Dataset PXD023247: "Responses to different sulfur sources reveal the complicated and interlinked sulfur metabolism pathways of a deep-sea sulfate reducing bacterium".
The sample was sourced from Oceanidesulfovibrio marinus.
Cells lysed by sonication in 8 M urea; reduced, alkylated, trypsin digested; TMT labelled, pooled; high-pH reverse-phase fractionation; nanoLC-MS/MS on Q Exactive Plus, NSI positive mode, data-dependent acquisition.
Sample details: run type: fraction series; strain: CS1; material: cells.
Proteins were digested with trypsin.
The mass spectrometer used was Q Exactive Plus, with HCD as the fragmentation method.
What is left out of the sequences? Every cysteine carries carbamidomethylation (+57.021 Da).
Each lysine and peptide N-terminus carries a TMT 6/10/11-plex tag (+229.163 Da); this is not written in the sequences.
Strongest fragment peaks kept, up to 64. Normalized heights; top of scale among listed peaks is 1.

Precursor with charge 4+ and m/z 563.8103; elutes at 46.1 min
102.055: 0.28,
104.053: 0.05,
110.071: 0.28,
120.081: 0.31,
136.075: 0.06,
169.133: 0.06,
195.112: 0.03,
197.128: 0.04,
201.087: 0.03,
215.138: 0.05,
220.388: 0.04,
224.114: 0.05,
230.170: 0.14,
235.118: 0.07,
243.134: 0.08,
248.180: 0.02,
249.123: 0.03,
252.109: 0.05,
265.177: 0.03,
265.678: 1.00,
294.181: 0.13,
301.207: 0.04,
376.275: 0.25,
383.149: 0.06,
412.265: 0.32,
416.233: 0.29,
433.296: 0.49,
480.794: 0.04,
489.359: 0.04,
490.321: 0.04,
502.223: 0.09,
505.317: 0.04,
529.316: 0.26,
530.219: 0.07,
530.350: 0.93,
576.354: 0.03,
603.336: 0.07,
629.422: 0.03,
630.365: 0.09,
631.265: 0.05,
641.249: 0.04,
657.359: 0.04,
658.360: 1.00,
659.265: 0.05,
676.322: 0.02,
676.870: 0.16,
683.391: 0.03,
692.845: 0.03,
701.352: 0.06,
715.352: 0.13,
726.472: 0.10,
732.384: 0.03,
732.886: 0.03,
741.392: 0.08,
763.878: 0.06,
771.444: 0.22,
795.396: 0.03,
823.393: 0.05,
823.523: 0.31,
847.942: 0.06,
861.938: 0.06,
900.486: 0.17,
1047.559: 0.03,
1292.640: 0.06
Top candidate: ADLEIEFMNHPPVPGK 0.99
PTMs: only the fixed ones | Elemental formula: C97[13C]8H164N22[15N]2O28S | Calculated monoisotopic mass: 2251.2077 Da | Error: +2.0 ppm | Matched intensity: 90% | Source protein: DUF4198 domain-containing protein (DQK91_18590, A0A6P1ZCS2) | Position in protein: 187-202 | Termini: one end was not made by the enzyme | Residues whose order the peaks leave open: M8-N9
Identified fragments:
102.055: 0.28 (immonium E),
104.053: 0.05 (immonium M),
110.071: 0.28 (immonium H),
120.081: 0.31 (immonium F),
136.075: 0.06 (?),
169.133: 0.06 (internal PV-CO),
195.112: 0.03 (internal PP),
197.128: 0.04 (internal PV),
201.087: 0.03 (?),
215.138: 0.05 (internal LE-CO),
220.388: 0.04 (?),
224.114: 0.05 (internal NH-CO),
230.170: 0.14 (tag ion),
235.118: 0.07 (internal HP),
243.134: 0.08 (internal LE),
248.180: 0.02 (?),
249.123: 0.03 (?),
252.109: 0.05 (internal NH),
265.177: 0.03 (?),
265.678: 1.00 (y_3 2+),
294.181: 0.13 (internal PPV),
301.207: 0.04 (b_1),
376.275: 0.25 (y_1),
383.149: 0.06 (internal MNH),
412.265: 0.32 (y_6 2+),
416.233: 0.29 (b_2),
433.296: 0.49 (y_2),
480.794: 0.04 (y_7 2+),
489.359: 0.04 (?),
490.321: 0.04 (?),
502.223: 0.09 (?),
505.317: 0.04 (?),
529.316: 0.26 (b_3),
530.219: 0.07 (internal FMNH),
530.350: 0.93 (y_3),
576.354: 0.03 (?),
603.336: 0.07 (y_9 2+),
629.422: 0.03 (y_4),
630.365: 0.09 (a_4),
631.265: 0.05 (?),
641.249: 0.04 (?),
657.359: 0.04 (?),
658.360: 1.00 (b_4),
659.265: 0.05 (?),
676.322: 0.02 (?),
676.870: 0.16 (y_10 2+),
683.391: 0.03 (?),
692.845: 0.03 (?),
701.352: 0.06 (?),
715.352: 0.13 (b_10 2+),
726.472: 0.10 (y_5),
732.384: 0.03 (y_11-H2O 2+),
732.886: 0.03 (y_11-H2O 2+ isotope),
741.392: 0.08 (y_11 2+),
763.878: 0.06 (b_11 2+),
771.444: 0.22 (b_5),
795.396: 0.03 (?),
823.393: 0.05 (?),
823.523: 0.31 (y_6),
847.942: 0.06 (?),
861.938: 0.06 (b_13 2+),
900.486: 0.17 (b_6),
1047.559: 0.03 (b_7),
1292.640: 0.06 (b_9)